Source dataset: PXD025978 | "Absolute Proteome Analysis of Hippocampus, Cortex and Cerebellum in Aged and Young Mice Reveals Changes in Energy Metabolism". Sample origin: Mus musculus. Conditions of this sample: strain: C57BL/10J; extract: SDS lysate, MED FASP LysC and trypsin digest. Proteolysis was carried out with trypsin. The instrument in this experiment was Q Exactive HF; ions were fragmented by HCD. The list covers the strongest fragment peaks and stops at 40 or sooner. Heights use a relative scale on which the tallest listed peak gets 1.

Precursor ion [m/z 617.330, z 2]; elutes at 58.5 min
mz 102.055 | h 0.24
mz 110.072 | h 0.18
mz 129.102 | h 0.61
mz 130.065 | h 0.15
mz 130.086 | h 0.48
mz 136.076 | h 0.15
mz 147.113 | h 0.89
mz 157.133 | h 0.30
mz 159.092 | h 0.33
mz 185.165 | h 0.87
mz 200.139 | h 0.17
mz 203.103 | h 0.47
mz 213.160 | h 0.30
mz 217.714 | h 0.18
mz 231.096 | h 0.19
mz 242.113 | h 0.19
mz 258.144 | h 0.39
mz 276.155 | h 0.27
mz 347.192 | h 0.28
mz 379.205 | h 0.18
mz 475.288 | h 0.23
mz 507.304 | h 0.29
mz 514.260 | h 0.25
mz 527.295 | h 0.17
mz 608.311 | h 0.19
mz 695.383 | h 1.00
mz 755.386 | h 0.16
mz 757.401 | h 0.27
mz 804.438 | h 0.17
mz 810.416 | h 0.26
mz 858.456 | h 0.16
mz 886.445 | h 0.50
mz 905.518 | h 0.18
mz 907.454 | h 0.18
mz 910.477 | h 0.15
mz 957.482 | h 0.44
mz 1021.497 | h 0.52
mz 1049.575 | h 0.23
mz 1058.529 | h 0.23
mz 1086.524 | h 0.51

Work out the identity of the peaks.
147.113: y1 +K
475.288: y4 +TQV
907.454: y8
1021.497: y9 +N
213.160: b2 +VL
129.102: y1-H2O
130.086: y1-NH3
185.165: a2

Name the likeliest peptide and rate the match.
VLNCDTITQVK (almost certain, 99%)
Probable second peptide in the scan: AISGPLPAPASPR (2+), giving y5 527.295, y7 695.383, y9 905.518, y11 1049.575